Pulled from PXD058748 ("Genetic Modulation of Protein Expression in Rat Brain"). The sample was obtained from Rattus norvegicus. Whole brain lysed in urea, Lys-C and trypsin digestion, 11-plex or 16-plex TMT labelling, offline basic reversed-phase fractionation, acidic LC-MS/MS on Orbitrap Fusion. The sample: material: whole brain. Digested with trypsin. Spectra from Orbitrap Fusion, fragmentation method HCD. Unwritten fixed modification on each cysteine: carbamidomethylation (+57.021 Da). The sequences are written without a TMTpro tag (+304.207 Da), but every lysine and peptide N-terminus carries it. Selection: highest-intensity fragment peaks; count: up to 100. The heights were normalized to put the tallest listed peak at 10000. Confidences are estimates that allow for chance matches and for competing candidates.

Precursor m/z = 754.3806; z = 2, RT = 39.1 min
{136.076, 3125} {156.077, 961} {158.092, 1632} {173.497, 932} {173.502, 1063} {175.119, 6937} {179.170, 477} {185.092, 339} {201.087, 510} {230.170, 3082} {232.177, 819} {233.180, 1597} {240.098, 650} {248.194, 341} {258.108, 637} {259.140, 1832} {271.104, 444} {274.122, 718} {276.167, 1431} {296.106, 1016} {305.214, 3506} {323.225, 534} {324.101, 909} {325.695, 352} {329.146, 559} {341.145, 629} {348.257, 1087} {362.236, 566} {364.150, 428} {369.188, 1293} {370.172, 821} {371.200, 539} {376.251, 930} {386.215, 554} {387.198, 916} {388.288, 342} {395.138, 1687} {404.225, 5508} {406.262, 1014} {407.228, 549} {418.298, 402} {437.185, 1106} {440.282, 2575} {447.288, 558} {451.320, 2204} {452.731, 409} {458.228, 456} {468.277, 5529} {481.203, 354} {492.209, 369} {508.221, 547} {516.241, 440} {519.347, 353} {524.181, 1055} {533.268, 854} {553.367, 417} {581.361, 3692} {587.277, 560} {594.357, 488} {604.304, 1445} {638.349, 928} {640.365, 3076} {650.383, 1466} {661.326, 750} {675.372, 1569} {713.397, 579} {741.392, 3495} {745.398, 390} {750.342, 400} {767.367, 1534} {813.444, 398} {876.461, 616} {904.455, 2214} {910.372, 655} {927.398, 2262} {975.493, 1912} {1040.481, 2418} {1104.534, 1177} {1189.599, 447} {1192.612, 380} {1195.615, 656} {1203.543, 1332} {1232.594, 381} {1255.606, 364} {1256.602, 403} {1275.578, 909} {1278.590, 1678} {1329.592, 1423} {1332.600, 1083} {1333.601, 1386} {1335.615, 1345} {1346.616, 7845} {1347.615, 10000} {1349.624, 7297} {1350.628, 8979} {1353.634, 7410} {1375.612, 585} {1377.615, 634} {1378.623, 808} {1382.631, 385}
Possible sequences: {"YICYAEQTR": "99%"}
Mods: only the fixed ones | Chemical formula: C60[13C]7H103N15[15N]2O20S | Theoretical neutral mass: 1506.7462 Da | Precursor error: +0.3 ppm | Share of listed intensity explained: 41% | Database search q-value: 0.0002 | Source protein: 5'-nucleotidase domain containing 3 (Nt5dc3, D3ZAI6) | Protein's organism: Rattus norvegicus
Explained peaks:
Imm-Y 136.076
y1-NH3 158.092
y1 175.119
y2-NH3 259.140
y2 276.167
cleaved tag 305.214
int(AEQ) 329.146
int(YAE) 364.150
y3-H2O 386.215
y3-NH3 387.198
int(CYA) 395.138
y3 404.225
int(ICY) 437.185
a1 440.282
b1 468.277
int(YAEQ) 492.209
int(ICYA) 508.221
y4-NH3 516.241
int(CYAE) 524.181
y4 533.268
a2 553.367
b2 581.361
y5-NH3 587.277
y5 604.304
a3 713.397
b3 741.392
y6-NH3 750.342
y6 767.367
a4 876.461
b4 904.455
y7-NH3 910.372
y7 927.398
b5 975.493
y8 1040.481
b6 1104.534
b7 1232.594